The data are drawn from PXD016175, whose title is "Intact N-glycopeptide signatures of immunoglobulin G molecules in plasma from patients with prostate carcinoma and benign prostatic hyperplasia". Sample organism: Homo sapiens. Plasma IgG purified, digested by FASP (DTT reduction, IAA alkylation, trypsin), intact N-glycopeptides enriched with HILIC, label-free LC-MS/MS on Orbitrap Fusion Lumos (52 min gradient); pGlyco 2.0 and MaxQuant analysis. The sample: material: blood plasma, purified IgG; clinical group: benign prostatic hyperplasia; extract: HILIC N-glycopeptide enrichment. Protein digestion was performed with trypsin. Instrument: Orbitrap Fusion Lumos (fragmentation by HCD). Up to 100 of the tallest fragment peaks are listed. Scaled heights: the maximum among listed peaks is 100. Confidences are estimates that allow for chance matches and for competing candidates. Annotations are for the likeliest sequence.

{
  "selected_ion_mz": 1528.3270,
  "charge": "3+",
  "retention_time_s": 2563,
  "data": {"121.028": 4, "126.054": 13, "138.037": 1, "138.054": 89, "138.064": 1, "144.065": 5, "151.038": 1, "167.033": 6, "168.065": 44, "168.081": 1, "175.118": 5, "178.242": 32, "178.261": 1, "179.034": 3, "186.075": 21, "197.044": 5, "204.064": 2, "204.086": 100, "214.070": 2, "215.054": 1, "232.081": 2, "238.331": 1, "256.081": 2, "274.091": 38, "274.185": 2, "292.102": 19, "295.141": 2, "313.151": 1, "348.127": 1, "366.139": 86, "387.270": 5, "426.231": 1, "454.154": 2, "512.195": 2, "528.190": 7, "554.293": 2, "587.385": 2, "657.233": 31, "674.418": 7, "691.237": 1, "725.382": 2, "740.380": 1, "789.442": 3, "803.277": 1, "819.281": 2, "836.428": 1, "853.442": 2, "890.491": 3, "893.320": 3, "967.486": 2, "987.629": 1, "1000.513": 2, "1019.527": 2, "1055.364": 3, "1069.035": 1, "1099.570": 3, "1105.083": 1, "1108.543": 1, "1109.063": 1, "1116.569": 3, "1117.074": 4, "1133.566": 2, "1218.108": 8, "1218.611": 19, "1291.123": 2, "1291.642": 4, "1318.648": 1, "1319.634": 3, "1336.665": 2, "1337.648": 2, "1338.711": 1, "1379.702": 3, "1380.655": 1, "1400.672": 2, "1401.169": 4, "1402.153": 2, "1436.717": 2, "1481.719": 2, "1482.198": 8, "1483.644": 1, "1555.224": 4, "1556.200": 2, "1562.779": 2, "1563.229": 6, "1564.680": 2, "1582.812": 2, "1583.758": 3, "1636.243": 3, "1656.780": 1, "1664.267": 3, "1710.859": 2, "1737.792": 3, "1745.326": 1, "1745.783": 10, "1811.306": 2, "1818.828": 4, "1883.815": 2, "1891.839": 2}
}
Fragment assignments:
* 175.118 = y1
* 274.185 = y2
* 387.270 = y3
* 587.385 = y5
* 674.418 = y6
* 789.442 = y7
* 890.491 = y8
* 1019.527 = y9
* 1133.566 = y10
* 1379.702 = y12
* 725.382 = b7
* 853.442 = b8
* 1000.513 = b9
* 1099.570 = b10
* 1116.569 = y10-NH3
* 138.054 = HexNAc fragment
* 144.065 = HexNAc fragment
* 168.065 = HexNAc-2H2O
* 186.075 = HexNAc-H2O
* 204.086 = HexNAc
* 274.091 = NeuAc-H2O
* 292.102 = NeuAc
* 366.139 = HexHexNAc
* 512.195 = HexHexNAcFuc
* 528.190 = Hex2HexNAc
* 657.233 = HexHexNAcNeuAc
* 1218.108 = Y1^2
* 1291.123 = Y1+Fuc^2
* 1319.634 = Y2^2
* 1400.672 = Y3^2
* 1481.719 = Y4^2
* 295.141 = PTN-H2O internal
* 313.151 = PTN internal
* 426.231 = PTNL internal
* 554.293 = PTNLQ internal
* 1218.611 = Y1^2 M+1
* 1401.169 = Y3^2 M+1
Possible sequences: {"LDAPTNLQFVN(+2350.83)ETDSTVLVR": "probable"}
Modified residues: an N-glycan of composition HexNAc4Hex5Fuc1NeuAc2 on N11 | Chemical formula: C187H304N32O99 | Mass error: -3.2 ppm | Explained intensity: 74% | Protein: Fibronectin (FN1, P02751) | Order not shown by the fragments: L1-L7, T16-V17